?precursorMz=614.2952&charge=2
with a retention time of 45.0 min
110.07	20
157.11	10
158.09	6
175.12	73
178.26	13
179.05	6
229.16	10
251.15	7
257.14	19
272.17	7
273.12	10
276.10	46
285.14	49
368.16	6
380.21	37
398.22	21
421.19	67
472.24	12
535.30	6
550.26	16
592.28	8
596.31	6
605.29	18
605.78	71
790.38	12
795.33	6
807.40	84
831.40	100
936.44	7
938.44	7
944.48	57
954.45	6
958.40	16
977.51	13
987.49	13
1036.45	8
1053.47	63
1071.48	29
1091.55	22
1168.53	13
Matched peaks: b7 at 807.40, y1 at 175.12, precursor-NH3(2+) at 605.78, y3 at 421.19, b9 at 1053.47, y9 at 1071.48, precursor-H2O(2+) at 605.29, y8 at 958.40, b7-NH3 at 790.38, y1-H2O at 157.11, y2-NH3 at 273.12, b9-NH3 at 1036.45, b8 at 938.44, y7 at 795.33, y1-NH3 at 158.09
Call: RLYSATDMDR
How sure: 0.99
Modifications: none | Elemental formula: C50H82N16O18S | Mass error: +3.6 ppm | Share of listed intensity explained: 48% | Bond coverage: 6 of 9 | Protein's organism: Rhizobium etli | Residues whose order the peaks leave open: S4-D7

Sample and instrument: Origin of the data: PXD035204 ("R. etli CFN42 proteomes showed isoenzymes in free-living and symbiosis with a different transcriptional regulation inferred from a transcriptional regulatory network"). The analysed material came from Rhizobium etli CFN 42. Sample details: strain: CFN42; material: bacteroids from root nodules; setting: symbiosis with Phaseolus vulgaris; time: 18 days post-inoculation. Protease: trypsin. Peptides were fragmented with HCD and the spectra were recorded on LTQ.